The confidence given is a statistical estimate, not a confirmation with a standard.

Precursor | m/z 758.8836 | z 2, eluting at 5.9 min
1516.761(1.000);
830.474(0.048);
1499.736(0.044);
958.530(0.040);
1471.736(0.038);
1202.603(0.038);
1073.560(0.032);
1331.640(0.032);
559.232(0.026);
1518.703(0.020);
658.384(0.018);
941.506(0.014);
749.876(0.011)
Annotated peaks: {"559.232": "b4", "658.384": "y5", "749.876": "precursor-H2O²⁺", "830.474": "y7", "941.506": "y8-NH3", "958.530": "y8", "1073.560": "y9", "1202.603": "y10", "1331.640": "y11", "1516.761": "precursor"}
Suggested sequence: [+57.0215]-KEEDQATEILQR
ID confidence: likely, 80%
Competing matches: K[+57.0215]EEDQATEILQR - long shot, 5%
Localization is not certain.
Protein's organism: Mus musculus | Precursor neutral mass: 1515.753 Da

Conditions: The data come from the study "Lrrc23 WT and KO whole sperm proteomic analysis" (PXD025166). Biological source: Mus musculus. Experimental condition: material: sperm; genotype: wild type; extract: urea lysate, trypsin digest. Digested with trypsin. Note that the instrument was timsTOF Pro.